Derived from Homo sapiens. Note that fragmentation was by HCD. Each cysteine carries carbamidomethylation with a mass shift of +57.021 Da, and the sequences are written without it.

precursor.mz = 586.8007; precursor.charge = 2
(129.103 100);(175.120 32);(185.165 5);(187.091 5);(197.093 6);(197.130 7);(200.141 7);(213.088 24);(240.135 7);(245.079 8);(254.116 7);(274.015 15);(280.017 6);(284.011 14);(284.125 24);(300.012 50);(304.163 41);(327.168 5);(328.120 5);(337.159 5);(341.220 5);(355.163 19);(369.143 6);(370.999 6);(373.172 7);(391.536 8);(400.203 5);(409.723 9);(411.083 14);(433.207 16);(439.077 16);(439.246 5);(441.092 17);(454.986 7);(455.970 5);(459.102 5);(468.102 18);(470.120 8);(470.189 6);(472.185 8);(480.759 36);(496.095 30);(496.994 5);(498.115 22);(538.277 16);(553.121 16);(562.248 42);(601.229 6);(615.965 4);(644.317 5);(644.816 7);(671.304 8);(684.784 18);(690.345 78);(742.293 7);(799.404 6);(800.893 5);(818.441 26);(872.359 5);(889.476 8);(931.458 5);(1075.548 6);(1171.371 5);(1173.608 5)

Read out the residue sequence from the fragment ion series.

Precursor m/z 586.8007 at 2+ works out to 1171.587 Da neutral mass.

y series, read from the C-terminus, beginning at water plus a proton (19.018):
y1 175.120: +156.102 = R
y2 304.163: +129.043 = E
y3 433.207: +129.044 = E
y4 562.248: +129.041 = E
y5 690.345: +128.097 = K
y6 818.441: +128.096 = K
y7 889.476: +71.035 = A
y? 1075.548: +186.072 = a gap that could be W, or A + D, or E + G
Remainder from the last y ion to MH+: 97.05 = P

b-ion ladder, read starting at the N-terminus, from a single proton (1.007):
b2 213.088: +212.081 = a gap that could be D + P
b3 284.125: +71.037 = A
b4 355.163: +71.038 = A

The complement of y 1075.548 lies 115.03 from b 213.088: D

The matched peptide reads PDAAKKEEER and has a calculated mass of 1171.583 Da.

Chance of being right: 99%
Labelled peaks:
175.120 → y1
200.141 → internal AK
213.088 → b2
284.125 → b3
304.163 → y2
327.168 → a4
355.163 → b4
409.723 → y6 2+
433.207 → y3
480.759 → y8 2+
538.277 → y9 2+
562.248 → y4
690.345 → y5
818.441 → y6
889.476 → y7
1075.548 → y9